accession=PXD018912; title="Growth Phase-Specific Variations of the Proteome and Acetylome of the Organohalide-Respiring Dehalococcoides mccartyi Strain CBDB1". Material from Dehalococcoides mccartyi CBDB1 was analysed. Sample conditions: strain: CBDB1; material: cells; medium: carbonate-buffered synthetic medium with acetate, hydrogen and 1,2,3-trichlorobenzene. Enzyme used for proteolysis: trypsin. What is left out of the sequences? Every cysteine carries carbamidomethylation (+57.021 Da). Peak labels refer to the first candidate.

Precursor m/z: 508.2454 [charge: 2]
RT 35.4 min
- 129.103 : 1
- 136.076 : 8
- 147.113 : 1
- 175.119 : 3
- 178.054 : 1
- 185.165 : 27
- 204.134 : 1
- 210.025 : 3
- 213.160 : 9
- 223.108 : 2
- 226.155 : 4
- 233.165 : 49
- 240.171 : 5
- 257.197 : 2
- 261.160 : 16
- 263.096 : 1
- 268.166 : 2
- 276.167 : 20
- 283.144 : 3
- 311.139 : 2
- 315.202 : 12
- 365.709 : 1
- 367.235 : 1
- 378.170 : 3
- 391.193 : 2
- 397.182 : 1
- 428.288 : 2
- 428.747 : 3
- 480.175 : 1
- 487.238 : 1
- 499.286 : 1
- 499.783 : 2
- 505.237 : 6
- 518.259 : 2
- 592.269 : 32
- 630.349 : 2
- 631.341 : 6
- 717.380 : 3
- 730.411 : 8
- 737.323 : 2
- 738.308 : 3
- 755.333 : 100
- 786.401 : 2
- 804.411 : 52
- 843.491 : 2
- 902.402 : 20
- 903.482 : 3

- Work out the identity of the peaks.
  [(175.119, "y1"), (276.167, "y2"), (391.193, "y3"), (505.237, "y4"), (592.269, "y5"), (755.333, "y6"), (378.170, "y6^2+"), (902.402, "y7"), (261.160, "b2"), (737.323, "y6-H2O"), (738.308, "y6-NH3"), (233.165, "a2"), (283.144, "internal FY-CO"), (311.139, "internal FY"), (480.175, "internal YSND"), (136.076, "Imm-Y")]

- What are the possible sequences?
  LFYSNDTR (very high)

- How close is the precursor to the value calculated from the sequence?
  The m/z should be 508.2458 in theory, so the error is -0.8 ppm.

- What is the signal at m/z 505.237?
  The identity of the m/z 505.237 peak is y4: the last 4 residues (NDTR), charge 1+.